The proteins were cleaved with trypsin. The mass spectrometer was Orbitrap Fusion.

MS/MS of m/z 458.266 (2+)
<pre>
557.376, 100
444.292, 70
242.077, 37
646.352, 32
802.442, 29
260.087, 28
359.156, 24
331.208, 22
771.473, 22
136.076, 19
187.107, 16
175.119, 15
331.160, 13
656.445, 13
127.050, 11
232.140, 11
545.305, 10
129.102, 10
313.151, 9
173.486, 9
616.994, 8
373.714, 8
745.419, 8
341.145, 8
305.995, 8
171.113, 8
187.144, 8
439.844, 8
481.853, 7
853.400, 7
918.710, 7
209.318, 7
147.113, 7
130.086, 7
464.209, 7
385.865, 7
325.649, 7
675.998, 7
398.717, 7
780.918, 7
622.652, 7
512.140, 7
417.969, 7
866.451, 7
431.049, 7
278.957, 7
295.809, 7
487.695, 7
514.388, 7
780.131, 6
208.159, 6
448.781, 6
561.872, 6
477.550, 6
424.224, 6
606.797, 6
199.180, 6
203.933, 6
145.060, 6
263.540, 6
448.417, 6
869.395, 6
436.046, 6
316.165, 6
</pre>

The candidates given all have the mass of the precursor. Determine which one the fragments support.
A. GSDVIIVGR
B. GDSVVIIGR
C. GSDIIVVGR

Best fit: A

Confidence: confident
Assignments: 127.050 (b2-H2O), 145.060 (b2), 175.119 (y1), 232.140 (y2), 242.077 (b3-H2O), 260.087 (b3), 331.160 (a4), 331.208 (y3), 341.145 (b4-H2O), 359.156 (b4), 444.292 (y4), 557.376 (y5), 656.445 (y6), 771.473 (y7)